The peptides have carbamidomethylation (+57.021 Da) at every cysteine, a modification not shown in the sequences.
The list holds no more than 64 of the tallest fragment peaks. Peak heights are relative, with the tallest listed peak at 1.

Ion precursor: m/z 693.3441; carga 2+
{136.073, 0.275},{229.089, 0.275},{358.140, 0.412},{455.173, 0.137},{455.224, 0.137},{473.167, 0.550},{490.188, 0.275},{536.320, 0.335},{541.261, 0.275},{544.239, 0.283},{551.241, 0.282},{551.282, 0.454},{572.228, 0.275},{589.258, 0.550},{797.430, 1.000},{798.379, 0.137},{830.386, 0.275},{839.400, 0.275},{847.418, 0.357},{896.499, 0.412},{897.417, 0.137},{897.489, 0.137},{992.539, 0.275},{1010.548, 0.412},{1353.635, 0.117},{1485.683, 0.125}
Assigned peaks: b4-H2O at 358.140, b5-NH3 at 473.167, b5 at 490.188, y4 at 536.320, b6-NH3 at 572.228, b6 at 589.258, y6 at 797.430, y7 at 896.499, y8-H2O at 992.539, y8 at 1010.548
Best match: SSSNNVFNTLFR
Match confidence: 90%
Modifications: none
Molecular formula: C60H92N18O20
Calculated mass: 1384.6735 Da
Precursor mass error: +0.1 ppm
Matched intensity: 55%
Bonds covered: 4 of 11
Precursor neutral mass: 1384.674 Da
Order not shown by the fragments: S1-N4, F7-N8, T9-R12

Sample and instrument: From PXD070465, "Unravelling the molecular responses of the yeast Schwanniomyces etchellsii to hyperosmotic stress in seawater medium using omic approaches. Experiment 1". Experimental condition: organism: Schwanniomyces etchellsii; strain: CECT 11406; material: yeast cells. Proteolytic enzyme: trypsin. Recorded on TripleTOF 6600+.